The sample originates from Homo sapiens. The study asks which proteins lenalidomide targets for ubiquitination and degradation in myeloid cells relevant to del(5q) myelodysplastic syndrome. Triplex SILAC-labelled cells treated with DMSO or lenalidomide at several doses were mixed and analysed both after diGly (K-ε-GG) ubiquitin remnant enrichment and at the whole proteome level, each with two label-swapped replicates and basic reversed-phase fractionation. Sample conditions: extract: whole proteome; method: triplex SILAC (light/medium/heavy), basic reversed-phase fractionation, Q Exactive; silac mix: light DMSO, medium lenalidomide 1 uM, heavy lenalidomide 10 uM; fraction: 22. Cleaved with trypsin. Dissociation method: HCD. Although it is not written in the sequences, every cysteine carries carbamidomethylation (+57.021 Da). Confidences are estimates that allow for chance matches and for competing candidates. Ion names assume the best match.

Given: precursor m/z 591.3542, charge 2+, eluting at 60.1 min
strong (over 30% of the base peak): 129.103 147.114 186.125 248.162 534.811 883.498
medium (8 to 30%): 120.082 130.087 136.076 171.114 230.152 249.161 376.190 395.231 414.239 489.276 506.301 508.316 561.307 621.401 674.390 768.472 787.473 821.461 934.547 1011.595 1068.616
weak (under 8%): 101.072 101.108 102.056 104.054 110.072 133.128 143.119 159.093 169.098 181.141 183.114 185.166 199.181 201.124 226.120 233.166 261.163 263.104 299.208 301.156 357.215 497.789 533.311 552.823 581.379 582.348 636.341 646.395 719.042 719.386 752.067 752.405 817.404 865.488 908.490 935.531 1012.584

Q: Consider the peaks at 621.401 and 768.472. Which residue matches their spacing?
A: Spacing 147.071 -> phenylalanine (F), residue mass 147.068.

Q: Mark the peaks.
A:
ion	m/z
immonium K	101.11
immonium F	120.08
y1-18	129.10
y1-17	130.09
a2	143.12
y1	147.11
b2	171.11
int. GK	186.13
y2-18	230.15
int. FI-28	233.17
y2	248.16
int. FI	261.16
int. DF	263.10
b3	299.21
int. DFI	376.19
y3	395.23
b4	414.24
int. DFIL	489.28
y8-17(2+)	497.79
y8(2+)	506.30
y4	508.32
a5	533.31
y9(2+)	534.81
b5	561.31
prec-18(2+)	582.35
y5	621.40
a6	646.40
b6	674.39
y6	768.47
b7	787.47
y7-18	865.49
y7	883.50
b8	934.55
y8	1011.60
y9	1068.62

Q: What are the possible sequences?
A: IGKDFILFTK
How sure: 99%

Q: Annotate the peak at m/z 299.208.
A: mz=299.208; ion=b3; description=the first 3 residues (IGK), charge 1+

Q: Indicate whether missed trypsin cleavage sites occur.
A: The number of missed sites is 1: after K3.